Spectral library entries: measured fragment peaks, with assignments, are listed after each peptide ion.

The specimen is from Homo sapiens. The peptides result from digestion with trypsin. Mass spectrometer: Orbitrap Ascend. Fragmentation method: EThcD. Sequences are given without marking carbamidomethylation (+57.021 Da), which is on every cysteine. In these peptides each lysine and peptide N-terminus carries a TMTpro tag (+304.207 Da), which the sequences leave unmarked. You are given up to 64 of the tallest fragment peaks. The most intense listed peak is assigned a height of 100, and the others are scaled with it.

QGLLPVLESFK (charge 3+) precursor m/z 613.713
119.523 35
137.633 17
142.085 21
145.927 17
156.145 18
179.098 22
179.930 17
226.438 17
273.349 22
407.261 29
451.321 54 [y1]
456.794 20
458.426 19
469.975 17
480.231 16
490.954 20
507.320 37 [c2]
513.338 36
562.336 32 [y7++]
598.389 33 [y2]
620.403 28 [c3]
685.419 19 [y3]
716.464 48 [b4]
798.441 23 [z4]
814.460 27 [y4]
1016.555 18
1042.685 30 [c7]
1158.809 20
1171.736 79 [c8]
1220.735 24 [z8]
1227.642 24
1333.817 74 [z9]
1454.083 24
1518.902 100
1534.917 30
1609.958 28
Match confidence: very strong